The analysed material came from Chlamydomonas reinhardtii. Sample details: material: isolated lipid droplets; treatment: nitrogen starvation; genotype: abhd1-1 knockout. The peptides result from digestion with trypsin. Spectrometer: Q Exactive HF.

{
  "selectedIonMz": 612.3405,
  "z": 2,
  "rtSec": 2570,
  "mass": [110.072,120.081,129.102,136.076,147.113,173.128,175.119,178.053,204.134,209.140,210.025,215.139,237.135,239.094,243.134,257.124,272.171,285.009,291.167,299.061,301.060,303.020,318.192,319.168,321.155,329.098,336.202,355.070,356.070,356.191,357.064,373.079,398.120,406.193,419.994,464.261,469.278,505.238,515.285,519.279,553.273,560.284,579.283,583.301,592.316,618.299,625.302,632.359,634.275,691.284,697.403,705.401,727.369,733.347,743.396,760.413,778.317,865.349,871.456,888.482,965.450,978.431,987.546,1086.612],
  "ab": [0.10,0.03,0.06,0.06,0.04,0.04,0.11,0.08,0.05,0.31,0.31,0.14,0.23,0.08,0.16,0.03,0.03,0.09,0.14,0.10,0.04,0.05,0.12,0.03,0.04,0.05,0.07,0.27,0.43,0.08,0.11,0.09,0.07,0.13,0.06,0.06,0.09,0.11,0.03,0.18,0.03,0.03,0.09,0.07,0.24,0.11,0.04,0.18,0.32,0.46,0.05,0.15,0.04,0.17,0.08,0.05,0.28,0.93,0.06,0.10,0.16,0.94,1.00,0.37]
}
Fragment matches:
y9 987.55
y10 1086.61
a2 209.14
b5 592.32
b2 237.14
y6 632.36
y5 519.28
b6 705.40
y3 291.17
y4 406.19
b3-H2O 318.19
y8 888.48
imm. H 110.07
int. VQQL 469.28
int. VQQ 356.19
y7-NH3 743.40
b3 336.20
y8-NH3 871.46
y1-H2O 129.10
b4 464.26
y7 760.41
y2 204.13
y1 147.11
Assignment: HVVQQLLDSGK - 99%
Chemical formula: C53H90N16O17
Calculated mass: 1222.6670 Da
Precursor mass error: -0.4 ppm
Explained intensity: 38%
Backbone bonds with an ion: 10 of 10
Protein match: 3-beta hydroxysteroid dehydrogenase/isomerase domain-containing protein (CHLRE_12g518650v5, A8J664)
Order taken from the database: none